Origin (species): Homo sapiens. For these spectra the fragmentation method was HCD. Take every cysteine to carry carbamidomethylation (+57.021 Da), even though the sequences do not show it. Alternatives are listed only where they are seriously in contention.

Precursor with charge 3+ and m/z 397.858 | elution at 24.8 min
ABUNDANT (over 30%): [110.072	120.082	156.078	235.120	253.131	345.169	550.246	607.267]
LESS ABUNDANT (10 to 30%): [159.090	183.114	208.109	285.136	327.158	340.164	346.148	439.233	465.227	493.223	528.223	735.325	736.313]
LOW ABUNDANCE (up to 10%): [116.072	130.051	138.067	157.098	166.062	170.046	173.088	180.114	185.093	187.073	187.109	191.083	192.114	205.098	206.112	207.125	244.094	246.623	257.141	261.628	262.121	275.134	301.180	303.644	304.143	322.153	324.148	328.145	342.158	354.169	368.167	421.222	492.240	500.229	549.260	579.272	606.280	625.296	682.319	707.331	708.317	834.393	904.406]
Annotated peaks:
ion	m/z
y_1 +H	156.078
y_2 +P	253.131
y_3 +S	340.164
y_4 +V	439.233
y_6 +GE	625.296
y_7 +G	682.319
y_1-H2O	138.067
y_2-H2O	235.120
y_3-H2O	322.153
y_4-H2O	421.222
y_6-H2O++	304.143
b_2-H2O	208.109
b_3-H2O	345.169
b_3-H2O++	173.088
b_4-H2O	492.240
b_4-NH3	493.223
b_4-H2O++	246.623
b_5-H2O	549.260
b_5-NH3	550.246
b_5-H2O++	275.134
b_6-H2O	606.280
b_6-NH3	607.267
b_6-H2O++	303.644
b_7-H2O	735.325
b_7-NH3	736.313
b_7-H2O++	368.167
b_8-H2O	834.393
internal-SP-CO	157.098
internal-SP	185.093
internal-GE	187.073
internal-VS	187.109
internal-FG	205.098
internal-GGE	244.094
internal-HF-CO	257.141
internal-FGG	262.121
internal-HF	285.136
internal-HFG	342.158
immonium H	110.072
immonium F	120.082
Peptide matches: {"QPHFGGEVSPH": 0.99}
Modified residues: none
Formula: C53H74N16O16
From protein: Phytanoyl-CoA dioxygenase domain-containing protein 1 (PHYHD1, Q5SRE7)
Location: 146-156
Protein's organism: Homo sapiens
Residues the ladder does not order: Q1-F4, G6-E7